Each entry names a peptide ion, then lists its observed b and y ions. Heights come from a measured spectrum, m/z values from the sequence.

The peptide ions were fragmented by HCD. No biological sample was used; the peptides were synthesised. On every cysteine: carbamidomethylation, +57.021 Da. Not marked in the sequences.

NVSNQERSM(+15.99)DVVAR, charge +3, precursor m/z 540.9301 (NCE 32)
175.119 / 3 = y1
214.119 / 12 = b2
246.156 / 1 = y2
301.151 / 1 = b3
345.224 / 3 = y3
444.293 / 9 = y4
475.248 / 3 = y8^2
539.769 / 5 = y9^2
559.320 / 2 = y5
603.798 / 5 = y10^2
660.820 / 13 = y11^2
704.336 / 100 = y12^2
753.870 / 3 = y13^2

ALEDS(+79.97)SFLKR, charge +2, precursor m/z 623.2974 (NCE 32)
175.119 / 76 = y1
185.128 / 100 = b2
303.214 / 34 = y2
409.202 / 12 = y6^2
416.298 / 21 = y3
563.366 / 17 = y4
587.779 / 30 = y9^2
650.398 / 43 = y5
817.397 / 29 = y6
932.424 / 16 = y7
1061.466 / 19 = y8

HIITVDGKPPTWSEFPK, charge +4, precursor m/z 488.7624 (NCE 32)
147.113 / 27 = y1
244.166 / 82 = y2
251.150 / 83 = b2
364.234 / 46 = b3
391.234 / 21 = y3
397.198 / 4 = y6^2
465.282 / 84 = b4
481.277 / 13 = b9^2
496.248 / 10 = y8^2
520.277 / 19 = y4
521.272 / 6 = b14^3
544.774 / 100 = y9^2
564.350 / 8 = b5
580.327 / 20 = b11^2
607.309 / 55 = y5
637.332 / 9 = y11^2
679.377 / 4 = b6
694.846 / 29 = y12^2
894.436 / 4 = y7
991.488 / 22 = y8
1088.541 / 88 = y9